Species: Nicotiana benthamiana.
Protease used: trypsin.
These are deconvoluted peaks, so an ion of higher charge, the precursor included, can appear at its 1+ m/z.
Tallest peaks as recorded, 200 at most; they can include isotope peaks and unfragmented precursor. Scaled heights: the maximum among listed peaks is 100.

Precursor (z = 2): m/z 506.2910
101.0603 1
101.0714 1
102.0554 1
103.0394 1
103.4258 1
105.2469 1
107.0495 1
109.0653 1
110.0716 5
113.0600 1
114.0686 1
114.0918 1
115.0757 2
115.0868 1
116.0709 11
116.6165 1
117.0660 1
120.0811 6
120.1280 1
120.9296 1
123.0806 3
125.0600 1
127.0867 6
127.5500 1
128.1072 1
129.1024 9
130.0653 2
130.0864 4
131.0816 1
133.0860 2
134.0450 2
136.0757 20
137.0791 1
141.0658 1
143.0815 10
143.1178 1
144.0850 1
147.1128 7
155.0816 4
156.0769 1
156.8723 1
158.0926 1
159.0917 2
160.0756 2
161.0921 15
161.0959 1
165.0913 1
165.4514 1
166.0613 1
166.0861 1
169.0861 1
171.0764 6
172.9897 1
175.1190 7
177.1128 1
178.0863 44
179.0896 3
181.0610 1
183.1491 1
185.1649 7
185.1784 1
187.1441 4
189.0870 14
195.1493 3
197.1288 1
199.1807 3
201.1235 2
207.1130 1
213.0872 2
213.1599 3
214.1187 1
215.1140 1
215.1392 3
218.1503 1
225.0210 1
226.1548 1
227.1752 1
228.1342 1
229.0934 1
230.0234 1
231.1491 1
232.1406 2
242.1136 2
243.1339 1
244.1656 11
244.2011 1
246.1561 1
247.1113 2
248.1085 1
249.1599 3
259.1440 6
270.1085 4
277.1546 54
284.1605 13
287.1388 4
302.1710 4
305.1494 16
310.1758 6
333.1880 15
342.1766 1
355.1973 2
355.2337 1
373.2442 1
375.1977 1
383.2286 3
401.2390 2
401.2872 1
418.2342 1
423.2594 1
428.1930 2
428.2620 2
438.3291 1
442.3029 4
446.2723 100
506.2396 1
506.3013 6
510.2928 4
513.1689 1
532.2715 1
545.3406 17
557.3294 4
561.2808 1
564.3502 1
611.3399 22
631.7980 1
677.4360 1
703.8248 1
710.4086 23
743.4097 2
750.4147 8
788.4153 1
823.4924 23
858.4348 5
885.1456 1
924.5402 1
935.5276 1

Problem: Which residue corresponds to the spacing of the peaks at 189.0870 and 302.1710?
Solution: For a gap of 113.0840, the match is leucine or isoleucine (L/I), with residue mass 113.0841.

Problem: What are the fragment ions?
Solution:
ion	m/z
y1-H2O	129.1024
y1-NH3	130.0864
imm Y	136.0757
imm Y isotope	137.0791
y1	147.1128
a2	161.0921
b2-H2O	171.0764
b2	189.0870
b3-H2O	284.1605
b3	302.1710
y2	310.1758
a4	373.2442
b4-H2O	383.2286
b4	401.2390
y3	423.2594
y4	510.2928
y5	611.3399
y6	710.4086
y7	823.4924
y8	924.5402

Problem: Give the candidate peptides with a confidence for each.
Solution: STLVTSLYK, almost certain

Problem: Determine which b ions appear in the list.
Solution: b2, b3 and b4.

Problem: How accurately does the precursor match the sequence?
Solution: The calculated value is m/z 506.2897, and the resulting error is +2.6 ppm.

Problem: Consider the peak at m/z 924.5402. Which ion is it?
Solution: At m/z 924.5402 the ion is y8, which denotes the last 8 residues (TLVTSLYK), charge 1+.

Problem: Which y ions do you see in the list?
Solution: y1, y2, y3, y4, y5, y6, y7 and y8.